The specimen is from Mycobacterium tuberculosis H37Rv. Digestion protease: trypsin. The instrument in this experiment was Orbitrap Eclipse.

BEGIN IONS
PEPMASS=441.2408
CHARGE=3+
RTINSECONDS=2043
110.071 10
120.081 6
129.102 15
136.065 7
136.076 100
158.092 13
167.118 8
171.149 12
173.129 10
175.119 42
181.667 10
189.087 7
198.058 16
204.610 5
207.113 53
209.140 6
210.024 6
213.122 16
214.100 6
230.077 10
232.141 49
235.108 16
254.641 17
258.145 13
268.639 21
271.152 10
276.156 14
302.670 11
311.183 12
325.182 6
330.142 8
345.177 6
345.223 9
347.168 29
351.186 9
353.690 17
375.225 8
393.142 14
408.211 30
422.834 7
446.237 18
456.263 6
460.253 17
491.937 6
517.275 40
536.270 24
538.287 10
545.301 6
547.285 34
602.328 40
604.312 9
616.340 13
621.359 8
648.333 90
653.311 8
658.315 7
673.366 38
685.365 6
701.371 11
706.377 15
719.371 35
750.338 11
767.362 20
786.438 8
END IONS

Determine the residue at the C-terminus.
Arginine (R)

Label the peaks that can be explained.
- 110.071: imm H
- 158.092: y1-NH3
- 175.119: y1
- 204.610: b3^2
- 268.639: b4^2
- 271.152: b2
- 325.182: b5^2
- 330.142: y3-NH3
- 345.177: b6-NH3^2
- 347.168: y3
- 353.690: b6^2
- 408.211: b3
- 446.237: y4
- 517.275: y5
- 536.270: b4
- 616.340: y6
- 673.366: y7
- 706.377: b6

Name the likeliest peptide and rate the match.
NRHQLGVAVGDR [99%]
Likely interfering peptide: YATSIDGR (2+), giving y2 232.141, b2 235.108, y4 460.253, y5 547.285, y6 648.333, y7 719.371